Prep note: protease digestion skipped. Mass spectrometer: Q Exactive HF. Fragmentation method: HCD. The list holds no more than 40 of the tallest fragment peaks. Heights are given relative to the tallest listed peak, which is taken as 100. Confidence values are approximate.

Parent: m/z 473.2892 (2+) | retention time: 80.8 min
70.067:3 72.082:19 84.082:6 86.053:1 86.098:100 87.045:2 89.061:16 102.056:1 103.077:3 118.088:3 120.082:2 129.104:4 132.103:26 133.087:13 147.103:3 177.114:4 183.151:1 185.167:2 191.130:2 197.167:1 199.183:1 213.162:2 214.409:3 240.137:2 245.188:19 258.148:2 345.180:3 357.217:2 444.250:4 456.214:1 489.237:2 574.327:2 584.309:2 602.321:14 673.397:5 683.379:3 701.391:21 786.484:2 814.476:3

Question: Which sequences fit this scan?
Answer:
* KESSGLVLL, probability 99%

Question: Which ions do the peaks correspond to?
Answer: imm. V 72.082; imm. K-NH3 84.082; imm. L/I 86.098; imm. E 102.056; y1 132.103; internal LV-CO 185.167; internal LV 213.162; b2-H2O 240.137; y2 245.188; b2 258.148; b3 345.180; internal SGLV 357.217; b5 489.237; a6 574.327; b6-H2O 584.309; b6 602.321; a7 673.397; b7-H2O 683.379; b7 701.391; a8 786.484; b8 814.476